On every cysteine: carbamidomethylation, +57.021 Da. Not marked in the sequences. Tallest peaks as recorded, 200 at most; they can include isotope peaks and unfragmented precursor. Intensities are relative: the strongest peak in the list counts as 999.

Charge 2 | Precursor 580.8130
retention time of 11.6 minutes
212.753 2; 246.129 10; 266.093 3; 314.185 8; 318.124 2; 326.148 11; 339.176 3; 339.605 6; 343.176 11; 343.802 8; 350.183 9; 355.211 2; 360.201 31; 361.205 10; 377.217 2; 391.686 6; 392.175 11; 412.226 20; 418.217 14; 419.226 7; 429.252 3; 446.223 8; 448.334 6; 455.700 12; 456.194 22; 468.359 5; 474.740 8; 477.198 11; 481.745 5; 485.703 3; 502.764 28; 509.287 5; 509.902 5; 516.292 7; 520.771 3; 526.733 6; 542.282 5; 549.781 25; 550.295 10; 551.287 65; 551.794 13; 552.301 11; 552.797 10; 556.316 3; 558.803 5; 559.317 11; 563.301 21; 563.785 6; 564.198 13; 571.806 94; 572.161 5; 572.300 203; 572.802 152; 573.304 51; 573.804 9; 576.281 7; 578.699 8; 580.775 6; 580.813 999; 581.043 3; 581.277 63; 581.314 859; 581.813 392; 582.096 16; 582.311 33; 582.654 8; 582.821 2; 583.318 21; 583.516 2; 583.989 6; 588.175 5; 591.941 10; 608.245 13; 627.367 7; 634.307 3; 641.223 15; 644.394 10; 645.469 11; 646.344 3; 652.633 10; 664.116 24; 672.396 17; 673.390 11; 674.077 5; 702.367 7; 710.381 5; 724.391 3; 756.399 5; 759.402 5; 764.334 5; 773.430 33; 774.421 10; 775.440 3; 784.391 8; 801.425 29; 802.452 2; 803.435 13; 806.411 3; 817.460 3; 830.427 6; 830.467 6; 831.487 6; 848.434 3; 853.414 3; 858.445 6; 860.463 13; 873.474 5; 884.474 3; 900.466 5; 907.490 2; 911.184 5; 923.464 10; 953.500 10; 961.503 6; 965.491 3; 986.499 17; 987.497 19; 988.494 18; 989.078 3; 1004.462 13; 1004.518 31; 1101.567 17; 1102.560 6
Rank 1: RPTGLFEGQR - 99%
PTMs: none; Formula: C50H81N17O15; Monoisotopic mass: 1159.6098 Da; Error: +1.4 ppm; Cleavages seen: 7 of 9; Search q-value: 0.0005; Precursor neutral mass: 1159.611 Da; Order not fixed by the main ion series: P2-T3, L5-F6
What each peak is:
ion	m/z
y3	360.20
y7	806.41
y9	1004.52
y9++	502.76
b3	355.21
b4	412.23
b6	672.40
b7	801.43
b8	858.45
b9	986.50
y3-NH3	343.18
y9-NH3	987.50
b7-NH3	784.39
a7	773.43
prec-H2O++	571.81
prec-NH3++	572.30
prec++	580.81
int. TGLF	419.23
y3 13C	361.21
prec-NH3++ 13C	572.80
prec-NH3++ 13C2	573.30
prec-NH3++ 13C3	573.80
prec++ 13C	581.31
prec++ 13C2	581.81
prec++ 13C3	582.31
y9-NH3 13C	988.49

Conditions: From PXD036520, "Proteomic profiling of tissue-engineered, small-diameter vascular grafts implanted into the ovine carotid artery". The analysed material came from Ovis aries. The protease here was trypsin. Recorded on timsTOF Pro.